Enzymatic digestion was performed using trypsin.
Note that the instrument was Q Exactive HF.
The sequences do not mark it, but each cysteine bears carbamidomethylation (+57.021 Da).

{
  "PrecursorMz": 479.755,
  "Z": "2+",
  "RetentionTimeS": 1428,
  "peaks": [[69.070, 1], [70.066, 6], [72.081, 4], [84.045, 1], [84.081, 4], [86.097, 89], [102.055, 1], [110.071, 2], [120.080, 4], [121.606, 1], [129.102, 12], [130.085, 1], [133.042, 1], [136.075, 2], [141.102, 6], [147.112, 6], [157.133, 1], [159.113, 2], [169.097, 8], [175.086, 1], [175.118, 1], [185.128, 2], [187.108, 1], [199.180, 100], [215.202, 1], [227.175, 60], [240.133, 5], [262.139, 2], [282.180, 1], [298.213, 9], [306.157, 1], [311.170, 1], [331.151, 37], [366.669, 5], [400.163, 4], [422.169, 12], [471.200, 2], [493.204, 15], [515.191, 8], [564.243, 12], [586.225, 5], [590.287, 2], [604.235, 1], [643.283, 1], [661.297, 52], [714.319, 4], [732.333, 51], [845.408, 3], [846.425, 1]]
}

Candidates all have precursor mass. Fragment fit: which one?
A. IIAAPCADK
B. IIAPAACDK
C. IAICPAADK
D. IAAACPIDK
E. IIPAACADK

Which one? B, IIAPAACDK.

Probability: 0.99
Assignments: 70.066 Imm-P, 84.081 Imm-K-NH3, 86.097 Imm-L/I, 129.102 y1-H2O, 130.085 y1-NH3, 133.042 Imm-C(cam), 141.102 int. AP-CO, 147.112 y1, 157.133 int. IA-CO, 169.097 int. AP, 185.128 int. IA, 199.180 a2, 227.175 b2, 240.133 int. APA, 262.139 y2, 282.180 int. IAP, 298.213 b3, 311.170 int. APAA, 331.151 y6++, 366.669 y7++, 400.163 int. PAAC, 422.169 y3, 493.204 y4, 515.191 int. PAACD, 564.243 y5, 643.283 y6-H2O, 661.297 y6, 714.319 y7-H2O, 732.333 y7, 845.408 y8